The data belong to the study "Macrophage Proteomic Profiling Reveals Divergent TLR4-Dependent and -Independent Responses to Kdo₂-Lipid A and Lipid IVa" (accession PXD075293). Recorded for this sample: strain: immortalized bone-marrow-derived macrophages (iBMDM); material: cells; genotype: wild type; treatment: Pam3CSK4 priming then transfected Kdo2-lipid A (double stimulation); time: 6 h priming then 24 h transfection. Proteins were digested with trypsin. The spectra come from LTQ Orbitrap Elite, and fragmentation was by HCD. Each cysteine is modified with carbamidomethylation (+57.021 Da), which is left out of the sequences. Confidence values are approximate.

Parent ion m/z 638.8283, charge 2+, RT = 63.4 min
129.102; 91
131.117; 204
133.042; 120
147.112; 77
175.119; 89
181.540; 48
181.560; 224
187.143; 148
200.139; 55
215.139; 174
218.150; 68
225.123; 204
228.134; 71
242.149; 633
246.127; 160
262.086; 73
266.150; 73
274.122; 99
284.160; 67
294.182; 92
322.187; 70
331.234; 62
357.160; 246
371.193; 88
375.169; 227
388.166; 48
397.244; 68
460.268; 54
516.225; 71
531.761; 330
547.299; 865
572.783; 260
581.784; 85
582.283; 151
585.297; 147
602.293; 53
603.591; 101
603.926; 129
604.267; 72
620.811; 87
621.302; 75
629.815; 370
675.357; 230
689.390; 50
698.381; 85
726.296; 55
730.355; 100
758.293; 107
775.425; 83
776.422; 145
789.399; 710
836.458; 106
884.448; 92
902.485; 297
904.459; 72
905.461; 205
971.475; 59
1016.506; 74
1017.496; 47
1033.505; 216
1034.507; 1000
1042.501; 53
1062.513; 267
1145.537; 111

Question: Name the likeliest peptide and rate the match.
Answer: LTCINQPQFR
Confidence: 99%

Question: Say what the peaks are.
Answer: 133.042 is imm C(cam), 175.119 is y(1)+, 187.143 is a(2)+, 200.139 is int. IN-CO, 215.139 is b(2)+, 228.134 is int. IN, 246.127 is int. CI-CO, 262.086 is int. TC, 274.122 is int. CI, 322.187 is y(2)+, 357.160 is b(3)-H2O+, 375.169 is b(3)+, 388.166 is int. CIN, 516.225 is int. CINQ, 531.761 is y(8)++, 547.299 is y(4)+, 582.283 is y(9)++, 602.293 is b(5)+, 629.815 is p-H2O++, 675.357 is y(5)+, 730.355 is b(6)+, 789.399 is y(6)+, 902.485 is y(7)+, 1062.513 is y(8)+

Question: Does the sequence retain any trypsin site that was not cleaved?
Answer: No site was missed.